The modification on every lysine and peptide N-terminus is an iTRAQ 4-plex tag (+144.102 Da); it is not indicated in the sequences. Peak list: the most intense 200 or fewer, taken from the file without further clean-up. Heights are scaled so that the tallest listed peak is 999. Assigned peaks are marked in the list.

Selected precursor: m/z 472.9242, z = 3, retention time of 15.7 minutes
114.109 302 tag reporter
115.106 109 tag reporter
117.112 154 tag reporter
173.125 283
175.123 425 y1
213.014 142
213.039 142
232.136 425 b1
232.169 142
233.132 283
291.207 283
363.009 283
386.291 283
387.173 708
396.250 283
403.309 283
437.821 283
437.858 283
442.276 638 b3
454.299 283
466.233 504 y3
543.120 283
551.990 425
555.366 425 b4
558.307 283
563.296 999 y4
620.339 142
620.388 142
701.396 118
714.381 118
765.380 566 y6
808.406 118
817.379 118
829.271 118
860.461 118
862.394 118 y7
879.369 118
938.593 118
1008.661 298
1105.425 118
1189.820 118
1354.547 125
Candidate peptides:
1. SPLLPSDPYQR (prob. 99%)
PTMs: only the fixed ones
Chemical formula: C61[13C]3H101N16[15N]O19
Calculated monoisotopic mass: 1415.7531 Da
Mass error: -1.6 ppm
Cleavages seen: 7 of 10
Measured neutral mass: 1415.751 Da
Order not fixed by the main ion series: P2-L3, S6-D7, Y9-Q10

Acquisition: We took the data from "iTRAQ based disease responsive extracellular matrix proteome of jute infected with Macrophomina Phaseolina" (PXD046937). Sample origin: Corchorus olitorius. The sample: run type: fraction series; material: seedling extracellular matrix; extract: CaCl2-extracted cell wall proteins; itraq mix: uninfected control (114), Macrophomina phaseolina infected 24 h (115), 48 h (116), 96 h (117); fraction: SCX fraction 6. Cleaved with trypsin. Run on TripleTOF 6600.